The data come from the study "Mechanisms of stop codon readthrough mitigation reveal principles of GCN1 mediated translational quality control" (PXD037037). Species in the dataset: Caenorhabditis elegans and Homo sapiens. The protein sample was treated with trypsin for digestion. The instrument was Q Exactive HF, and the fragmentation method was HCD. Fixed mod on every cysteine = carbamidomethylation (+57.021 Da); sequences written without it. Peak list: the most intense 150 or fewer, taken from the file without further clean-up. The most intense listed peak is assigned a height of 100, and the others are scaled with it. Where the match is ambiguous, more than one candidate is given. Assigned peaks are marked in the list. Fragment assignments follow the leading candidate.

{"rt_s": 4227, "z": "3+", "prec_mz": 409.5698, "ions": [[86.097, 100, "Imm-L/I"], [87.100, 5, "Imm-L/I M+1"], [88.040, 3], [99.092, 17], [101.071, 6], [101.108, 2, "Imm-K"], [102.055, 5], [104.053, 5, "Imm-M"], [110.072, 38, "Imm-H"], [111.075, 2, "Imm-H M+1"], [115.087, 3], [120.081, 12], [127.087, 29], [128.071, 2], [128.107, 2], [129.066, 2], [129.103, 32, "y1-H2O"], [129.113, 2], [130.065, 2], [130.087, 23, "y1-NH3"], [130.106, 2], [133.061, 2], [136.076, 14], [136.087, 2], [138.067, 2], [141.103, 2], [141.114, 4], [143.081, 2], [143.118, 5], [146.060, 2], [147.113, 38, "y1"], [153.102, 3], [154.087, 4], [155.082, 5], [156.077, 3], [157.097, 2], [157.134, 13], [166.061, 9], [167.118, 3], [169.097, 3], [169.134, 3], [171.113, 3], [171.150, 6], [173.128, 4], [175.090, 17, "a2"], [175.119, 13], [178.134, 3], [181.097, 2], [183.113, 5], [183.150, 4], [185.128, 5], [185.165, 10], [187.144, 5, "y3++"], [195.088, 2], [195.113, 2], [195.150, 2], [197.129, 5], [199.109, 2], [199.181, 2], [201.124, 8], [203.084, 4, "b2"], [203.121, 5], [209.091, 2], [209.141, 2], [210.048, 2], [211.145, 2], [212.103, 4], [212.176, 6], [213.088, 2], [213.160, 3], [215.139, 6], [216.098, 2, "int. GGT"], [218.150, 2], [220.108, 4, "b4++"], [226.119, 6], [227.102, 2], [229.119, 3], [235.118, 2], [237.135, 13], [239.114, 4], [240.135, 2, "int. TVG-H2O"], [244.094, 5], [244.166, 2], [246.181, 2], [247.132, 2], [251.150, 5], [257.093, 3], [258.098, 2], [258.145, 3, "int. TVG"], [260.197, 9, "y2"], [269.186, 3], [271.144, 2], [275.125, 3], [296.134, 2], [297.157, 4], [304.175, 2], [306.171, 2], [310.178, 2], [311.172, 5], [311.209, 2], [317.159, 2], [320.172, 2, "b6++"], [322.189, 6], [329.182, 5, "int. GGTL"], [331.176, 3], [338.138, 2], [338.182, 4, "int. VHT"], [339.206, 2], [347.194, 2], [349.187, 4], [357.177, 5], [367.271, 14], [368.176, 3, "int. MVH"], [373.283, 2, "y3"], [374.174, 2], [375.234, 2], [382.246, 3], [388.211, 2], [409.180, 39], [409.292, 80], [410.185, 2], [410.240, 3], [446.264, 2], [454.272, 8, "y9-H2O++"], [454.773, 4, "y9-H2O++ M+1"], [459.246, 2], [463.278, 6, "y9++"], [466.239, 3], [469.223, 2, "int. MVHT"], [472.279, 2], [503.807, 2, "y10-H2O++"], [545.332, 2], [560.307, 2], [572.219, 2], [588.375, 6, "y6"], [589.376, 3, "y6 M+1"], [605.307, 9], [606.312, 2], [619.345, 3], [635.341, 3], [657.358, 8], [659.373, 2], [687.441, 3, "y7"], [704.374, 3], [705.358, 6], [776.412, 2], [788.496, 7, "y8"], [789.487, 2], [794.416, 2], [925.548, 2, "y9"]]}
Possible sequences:
1) AMVHTVGGTLLK (99%)
Mods: none
Calculated mass: 1225.6853 Da
Share of listed intensity explained: 37%
Backbone bonds with an ion: 8 of 11
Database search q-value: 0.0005
Organism: Caenorhabditis elegans
Precursor neutral mass: 1225.688 Da
Order not shown by the fragments: A1-M2, G7-T9